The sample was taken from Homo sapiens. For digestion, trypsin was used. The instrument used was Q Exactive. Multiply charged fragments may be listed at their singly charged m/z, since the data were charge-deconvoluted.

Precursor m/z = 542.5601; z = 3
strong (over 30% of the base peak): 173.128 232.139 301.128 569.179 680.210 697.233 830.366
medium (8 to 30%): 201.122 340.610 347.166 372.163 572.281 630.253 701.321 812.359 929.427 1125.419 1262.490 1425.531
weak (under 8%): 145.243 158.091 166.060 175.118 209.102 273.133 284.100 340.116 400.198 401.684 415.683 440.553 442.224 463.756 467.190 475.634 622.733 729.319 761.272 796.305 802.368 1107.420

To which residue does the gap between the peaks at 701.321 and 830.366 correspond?
Here the gap is 129.045, a match for glutamate (E) with its residue mass of 129.043.

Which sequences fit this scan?
TVYHAEEVQC(cys)DGR (fairly high, 90%)

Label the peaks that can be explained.
158.091 = y(1)-NH3 | 173.128 = a(2) | 175.118 = y(1) | 201.122 = b(2) | 209.102 = internal-HA | 232.139 = y(2) | 273.133 = internal-YH-CO | 301.128 = internal-YH | 340.116 = y(5)-H2O^2 | 340.610 = y(5)-NH3^2 | 347.166 = y(3) | 372.163 = internal-YHA | 400.198 = internal-VYH | 415.683 = b(7)^2 | 569.179 = y(4) | 572.281 = b(5) | 622.733 = y(10)-H2O^2 | 680.210 = y(5)-NH3 | 697.233 = y(5) | 701.321 = b(6) | 796.305 = y(6) | 802.368 = a(7) | 812.359 = b(7)-H2O | 830.366 = b(7) | 929.427 = b(8) | 1107.420 = y(9)-H2O | 1125.419 = y(9) | 1262.490 = y(10) | 1425.531 = y(11)

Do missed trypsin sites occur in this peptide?
Missed cleavages: none.